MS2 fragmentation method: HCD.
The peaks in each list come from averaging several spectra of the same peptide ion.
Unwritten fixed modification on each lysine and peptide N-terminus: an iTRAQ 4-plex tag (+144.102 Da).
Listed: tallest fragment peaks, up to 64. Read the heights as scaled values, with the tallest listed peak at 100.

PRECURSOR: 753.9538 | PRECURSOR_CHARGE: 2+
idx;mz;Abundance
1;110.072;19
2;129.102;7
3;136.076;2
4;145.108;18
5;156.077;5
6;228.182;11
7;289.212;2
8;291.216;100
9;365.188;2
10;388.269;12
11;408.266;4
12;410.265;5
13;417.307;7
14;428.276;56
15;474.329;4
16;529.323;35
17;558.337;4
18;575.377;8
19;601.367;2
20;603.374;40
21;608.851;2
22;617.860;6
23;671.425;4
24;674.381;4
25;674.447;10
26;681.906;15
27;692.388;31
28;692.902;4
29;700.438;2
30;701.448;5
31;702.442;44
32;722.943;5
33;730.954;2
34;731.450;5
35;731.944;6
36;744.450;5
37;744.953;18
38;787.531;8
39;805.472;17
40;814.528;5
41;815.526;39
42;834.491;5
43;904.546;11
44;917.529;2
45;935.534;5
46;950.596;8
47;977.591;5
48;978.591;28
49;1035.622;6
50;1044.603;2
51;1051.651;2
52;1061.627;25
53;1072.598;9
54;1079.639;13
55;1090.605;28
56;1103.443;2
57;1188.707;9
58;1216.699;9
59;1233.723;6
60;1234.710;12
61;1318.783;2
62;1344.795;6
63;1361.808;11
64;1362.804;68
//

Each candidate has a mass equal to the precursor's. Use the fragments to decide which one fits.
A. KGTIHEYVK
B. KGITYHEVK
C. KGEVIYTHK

Choose C, KGEVIYTHK. Match counts for b and y ions: 7 for A, 6 for B and 17 for C.

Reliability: 99%
Interpreted peaks:
ion	m/z
imm(H)	110.072
imm(Y)	136.076
tag ion	145.108
y1	291.216
b5^2	408.266
y2-18	410.265
b1	417.307
y2	428.276
b2	474.329
y3	529.323
a3	575.377
b3	603.374
b8^2	608.851
y4-18	674.381
a4	674.447
y4	692.388
b4	702.442
p-18^2	744.953
a5	787.531
y5	805.472
b5	815.526
y6	904.546
a6	950.596
b6	978.591
a7	1051.651
b7-18	1061.627
y8-18	1072.598
b7	1079.639
y8	1090.605
a8	1188.707
b8	1216.699